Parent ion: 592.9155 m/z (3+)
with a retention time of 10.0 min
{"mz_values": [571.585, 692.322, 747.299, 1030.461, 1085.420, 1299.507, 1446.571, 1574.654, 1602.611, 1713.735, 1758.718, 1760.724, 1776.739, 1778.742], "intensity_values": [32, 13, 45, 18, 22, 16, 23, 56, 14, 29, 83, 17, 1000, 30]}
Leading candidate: TTKM(ox)VDSNHPDYSHE
Posterior probability: 0.90
Runners-up: none in contention
Mods: oxidation on M4
Elemental formula: C73H109N21O29S
Calculated monoisotopic mass: 1775.7421 Da
Precursor mass error: -9.8 ppm
Intensity explained: 88%
Bond coverage: 5 of 14
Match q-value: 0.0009
Observed mass: 1775.725 Da
Stretches of unproven order: V5-D6, S7-H9, P10-E15
Peak labels: 747.299 y6, 1085.420 y9, 1299.507 y11, 1446.571 y12, 1574.654 y13, 692.322 b6, 1030.461 b9, 571.585 parent-CH4SO+++, 1776.739 parent

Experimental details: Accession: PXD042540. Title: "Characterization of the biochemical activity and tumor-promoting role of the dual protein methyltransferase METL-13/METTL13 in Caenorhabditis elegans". Species of origin: Caenorhabditis elegans. Proteolysis: Glu-C.